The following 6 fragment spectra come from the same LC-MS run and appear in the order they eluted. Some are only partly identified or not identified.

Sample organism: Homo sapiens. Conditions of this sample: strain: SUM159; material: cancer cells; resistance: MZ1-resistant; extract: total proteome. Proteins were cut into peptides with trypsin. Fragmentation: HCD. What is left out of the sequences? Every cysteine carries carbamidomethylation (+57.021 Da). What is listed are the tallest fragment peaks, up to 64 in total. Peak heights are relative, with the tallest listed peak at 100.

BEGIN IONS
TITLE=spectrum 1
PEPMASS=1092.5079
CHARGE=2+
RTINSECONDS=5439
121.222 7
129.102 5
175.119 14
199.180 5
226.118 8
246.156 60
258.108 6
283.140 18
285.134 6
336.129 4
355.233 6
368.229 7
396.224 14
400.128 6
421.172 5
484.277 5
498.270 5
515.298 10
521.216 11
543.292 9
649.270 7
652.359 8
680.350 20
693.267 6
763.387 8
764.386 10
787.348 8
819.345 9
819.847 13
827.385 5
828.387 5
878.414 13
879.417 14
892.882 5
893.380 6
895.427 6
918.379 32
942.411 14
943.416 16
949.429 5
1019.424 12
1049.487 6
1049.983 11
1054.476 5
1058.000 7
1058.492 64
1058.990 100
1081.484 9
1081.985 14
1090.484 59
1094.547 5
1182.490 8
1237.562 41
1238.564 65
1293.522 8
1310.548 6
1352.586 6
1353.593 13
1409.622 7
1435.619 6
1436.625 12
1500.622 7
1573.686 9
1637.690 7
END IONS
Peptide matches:
1. ILQEYQVQYTPQGDSDN(deam)GK 65%
Explained peaks: 918.379 [y9], 1019.424 [y10], 521.216 [y5], 1182.490 [y11], 1293.522 [y12-NH3], 1409.622 [y13], 693.267 [y7], 355.233 [b3], 1310.548 [y12], 199.180 [a2], 484.277 [b4], 129.102 [y1-H2O]

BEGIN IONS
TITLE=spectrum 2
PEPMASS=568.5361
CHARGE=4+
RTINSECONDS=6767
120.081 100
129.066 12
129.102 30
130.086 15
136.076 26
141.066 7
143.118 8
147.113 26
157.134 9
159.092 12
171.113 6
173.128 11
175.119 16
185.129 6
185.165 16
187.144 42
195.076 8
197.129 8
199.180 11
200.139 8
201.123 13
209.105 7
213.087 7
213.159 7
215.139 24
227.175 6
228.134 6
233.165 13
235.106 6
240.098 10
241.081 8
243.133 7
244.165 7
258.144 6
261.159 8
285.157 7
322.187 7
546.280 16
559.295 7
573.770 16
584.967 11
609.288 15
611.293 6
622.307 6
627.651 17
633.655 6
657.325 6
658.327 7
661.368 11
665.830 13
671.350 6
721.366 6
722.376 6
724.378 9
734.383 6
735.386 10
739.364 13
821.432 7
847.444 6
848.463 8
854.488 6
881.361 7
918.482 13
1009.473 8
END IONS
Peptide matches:
1. VQLGGSDQLGNIMSGYEFINK picked at isotope +1 65%
Explained peaks: 120.081 [imm(F)], 129.102 [y1-H2O], 147.113 [y1], 136.076 [imm(Y)], 130.086 [y1-NH3], 261.159 [y2], 200.139 [a2], 285.157 [LGN internal], 658.327 [y11^2+], 734.383 [y13-H2O^2+], 657.325 [b7], 228.134 [b2]

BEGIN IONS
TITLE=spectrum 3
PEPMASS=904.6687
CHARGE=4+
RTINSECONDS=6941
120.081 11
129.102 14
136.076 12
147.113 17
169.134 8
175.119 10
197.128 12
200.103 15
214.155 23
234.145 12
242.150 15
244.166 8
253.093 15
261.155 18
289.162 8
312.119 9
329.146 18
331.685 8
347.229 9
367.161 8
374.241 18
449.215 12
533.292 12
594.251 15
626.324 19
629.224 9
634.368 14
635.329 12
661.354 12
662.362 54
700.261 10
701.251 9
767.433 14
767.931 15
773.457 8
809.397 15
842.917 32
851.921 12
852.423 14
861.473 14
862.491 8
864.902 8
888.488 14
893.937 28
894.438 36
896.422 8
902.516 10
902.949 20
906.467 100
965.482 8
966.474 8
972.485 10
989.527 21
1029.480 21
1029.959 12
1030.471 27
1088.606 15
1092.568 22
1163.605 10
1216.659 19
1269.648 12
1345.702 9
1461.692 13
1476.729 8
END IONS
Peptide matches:
1. VPHDPVALEEHFRDDDEGPVSNQGYM(ox)PYLNR picked at isotope +3 65%
2. VPHDPVALEEHFRDDDEGPVSN(deam)QGYM(ox)PYLNR picked at isotope +2 20%
3. VPHDPVALEEHFRDDDEGPVSNQ(deam)GYM(ox)PYLNR picked at isotope +2 5%
Source protein: Switch-associated protein 70 (SWAP70, Q9UH65)
Explained peaks, assuming the first: 662.362 [y5], 1029.480 [y8], 809.397 [y6], 136.076 [imm(Y)], 197.128 [b2], 449.215 [b4], 1029.959 [b18^2+], 120.081 [imm(F)], 175.119 [y1], 331.685 [y5^2+], 169.134 [a2], 965.482 [y8-CH4SO], 289.162 [y2]

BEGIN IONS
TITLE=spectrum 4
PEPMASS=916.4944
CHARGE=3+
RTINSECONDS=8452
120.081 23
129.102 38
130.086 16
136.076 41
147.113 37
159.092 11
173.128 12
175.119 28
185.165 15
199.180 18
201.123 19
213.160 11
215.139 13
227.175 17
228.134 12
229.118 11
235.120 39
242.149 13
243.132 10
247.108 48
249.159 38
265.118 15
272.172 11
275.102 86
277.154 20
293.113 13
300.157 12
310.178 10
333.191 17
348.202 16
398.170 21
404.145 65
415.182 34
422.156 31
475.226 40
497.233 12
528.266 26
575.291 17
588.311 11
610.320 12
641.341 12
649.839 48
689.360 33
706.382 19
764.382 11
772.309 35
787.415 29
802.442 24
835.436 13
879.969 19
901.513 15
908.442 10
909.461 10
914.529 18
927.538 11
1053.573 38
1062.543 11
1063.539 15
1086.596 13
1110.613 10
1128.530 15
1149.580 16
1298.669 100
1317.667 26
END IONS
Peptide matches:
1. LDGEIIPHIPANQEVLNKVEVQYK picked at isotope +1 65%
Explained peaks: 136.076 [imm(Y)], 129.102 [y1-H2O], 1053.573 [y18^2+], 147.113 [y1], 415.182 [b4], 787.415 [y13-NH3^2+], 528.266 [b5], 201.123 [a2], 879.969 [y15^2+], 348.202 [IPH internal], 130.086 [y1-NH3], 300.157 [GEI internal], 641.341 [b6], 764.382 [b14^2+], 229.118 [b2], 310.178 [y2]

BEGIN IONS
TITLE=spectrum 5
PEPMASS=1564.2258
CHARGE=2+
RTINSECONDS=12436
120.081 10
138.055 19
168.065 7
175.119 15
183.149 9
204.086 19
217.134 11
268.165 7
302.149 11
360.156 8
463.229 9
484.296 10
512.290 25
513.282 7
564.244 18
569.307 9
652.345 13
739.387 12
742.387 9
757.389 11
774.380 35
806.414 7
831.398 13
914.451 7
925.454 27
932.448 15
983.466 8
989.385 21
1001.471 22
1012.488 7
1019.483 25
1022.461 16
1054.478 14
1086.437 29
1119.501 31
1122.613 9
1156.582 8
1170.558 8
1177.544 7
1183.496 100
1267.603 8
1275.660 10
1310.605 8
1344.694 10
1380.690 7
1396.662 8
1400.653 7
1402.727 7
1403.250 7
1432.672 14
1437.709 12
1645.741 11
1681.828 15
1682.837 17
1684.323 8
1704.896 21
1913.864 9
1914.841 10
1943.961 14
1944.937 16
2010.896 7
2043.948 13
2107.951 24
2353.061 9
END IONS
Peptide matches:
1. FDPFGPIGTSPPGPNPDHLPPPGYDDM(ox)YL picked at isotope +1 90%
2. FDPFGPIGTSPPGPNPDHLPPP(ox)GYDDMYL picked at isotope +1 10%
Matched intensity: 57%
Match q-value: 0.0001
Source protein: Proteasome inhibitor PI31 subunit (PSMF1, Q92530)
Explained peaks, assuming the first: 1183.496 [y10], 774.380 [b7], 1119.501 [y10-CH4SO], 1086.437 [y9], 512.290 [PFGPI internal], 1019.483 [b10], 2107.951 [y19], 1001.471 [b10-H2O], 989.385 [y8], 564.244 [b5], 932.448 [b9], 1432.672 [y27^2+], 1943.961 [b19], 1054.478 [y19^2+], 2043.948 [y19-CH4SO], 831.398 [b8], 1645.741 [y14], 302.149 [PFG internal], 120.081 [imm(F)], 463.229 [PDHL internal], 1913.864 [y17], 2353.061 [y22], 569.307 [PFGPIG internal], 1310.605 [y25^2+], 360.156 [b3], 2010.896 [y18], 914.451 [b9-H2O], 268.165 [GPI internal], 1012.488 [b20-NH3^2+]

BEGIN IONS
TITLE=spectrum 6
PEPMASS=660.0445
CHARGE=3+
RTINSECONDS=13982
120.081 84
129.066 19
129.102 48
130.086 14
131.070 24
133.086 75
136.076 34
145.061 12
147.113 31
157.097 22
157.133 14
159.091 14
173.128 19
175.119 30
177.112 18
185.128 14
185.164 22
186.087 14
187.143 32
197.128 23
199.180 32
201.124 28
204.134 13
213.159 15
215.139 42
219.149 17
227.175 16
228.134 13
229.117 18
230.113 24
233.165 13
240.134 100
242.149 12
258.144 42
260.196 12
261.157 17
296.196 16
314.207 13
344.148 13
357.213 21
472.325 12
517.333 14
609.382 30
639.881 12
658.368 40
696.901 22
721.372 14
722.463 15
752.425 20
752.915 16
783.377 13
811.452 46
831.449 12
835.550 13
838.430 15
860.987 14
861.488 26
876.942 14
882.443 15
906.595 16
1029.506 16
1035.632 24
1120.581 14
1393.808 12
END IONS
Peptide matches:
1. (carb)-TLVTQNSGVEALIHAILR 90%
Matched intensity: 33%
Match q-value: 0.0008
Source protein: Junction plakoglobin (JUP, P14923)
Explained peaks: 240.134 [b2-H2O], 811.452 [y15^2+], 258.144 [b2], 609.382 [y5], 175.119 [y1], 861.488 [y16^2+ 13C], 1035.632 [y9], 696.901 [y13^2+], 357.213 [b3], 752.425 [y14-NH3^2+], 296.196 [LVT-H2O internal], 906.595 [y8], 722.463 [y6], 860.987 [y16^2+], 314.207 [LVT internal], 835.550 [y7], 472.325 [y4], 639.881 [y12^2+], 145.061 [b1]